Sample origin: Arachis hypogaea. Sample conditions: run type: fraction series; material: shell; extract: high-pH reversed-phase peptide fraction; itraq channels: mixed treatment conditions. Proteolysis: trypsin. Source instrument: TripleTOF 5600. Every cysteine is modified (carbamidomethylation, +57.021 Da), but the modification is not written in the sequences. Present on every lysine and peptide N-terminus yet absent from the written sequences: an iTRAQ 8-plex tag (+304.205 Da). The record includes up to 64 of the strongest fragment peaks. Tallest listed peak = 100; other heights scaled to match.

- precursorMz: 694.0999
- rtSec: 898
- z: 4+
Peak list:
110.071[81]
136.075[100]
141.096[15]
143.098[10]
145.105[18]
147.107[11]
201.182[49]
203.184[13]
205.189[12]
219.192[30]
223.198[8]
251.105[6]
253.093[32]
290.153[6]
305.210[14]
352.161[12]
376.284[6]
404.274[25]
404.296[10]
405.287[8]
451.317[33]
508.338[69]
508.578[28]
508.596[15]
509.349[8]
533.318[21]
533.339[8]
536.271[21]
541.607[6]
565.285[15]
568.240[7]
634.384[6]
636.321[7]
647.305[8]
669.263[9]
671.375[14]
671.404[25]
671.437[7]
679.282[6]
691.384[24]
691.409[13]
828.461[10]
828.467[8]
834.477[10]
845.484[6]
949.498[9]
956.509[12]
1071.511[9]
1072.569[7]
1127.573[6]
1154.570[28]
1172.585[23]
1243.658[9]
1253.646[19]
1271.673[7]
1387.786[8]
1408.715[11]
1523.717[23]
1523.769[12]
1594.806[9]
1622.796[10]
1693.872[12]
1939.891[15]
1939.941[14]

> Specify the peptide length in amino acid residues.
Number of residues: 19.

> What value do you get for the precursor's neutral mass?
It comes to 2772.370 Da, via (m/z − 1.00728) × 4.

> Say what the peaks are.
451.317 = y1 | 508.338 = y2 | 671.404 = y3 | 834.477 = y4 | 949.498 = y5 | 404.274 = b1 | 533.318 = b2 | 634.384 = b3 | 691.384 = b4 | 828.461 = b5 | 956.509 = b6 | 536.271 = b7^2 | 1172.585 = b8 | 1271.673 = b9 | 636.321 = b9^2 | 1408.715 = b10 | 1523.717 = b11 | 508.578 = b11^3 | 1622.796 = b12 | 541.607 = b12^3 | 1693.872 = b13 | 565.285 = b13^3 | 1939.891 = b15 | 647.305 = b15^3 | 1154.570 = b8-18 | 1253.646 = b9-18 | 376.284 = a1 | 1243.658 = a9 | 1594.806 = a12 | 253.093 = int HD | 352.161 = int VHD | 110.071 = imm(H) | 136.075 = imm(Y) | 305.210 = cleaved tag

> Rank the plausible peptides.
VETGHQDTVHDVAMDYYGK
How sure: 99%

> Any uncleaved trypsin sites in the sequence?
Missed sites: 0.

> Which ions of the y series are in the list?
y1, y2, y3, y4 and y5.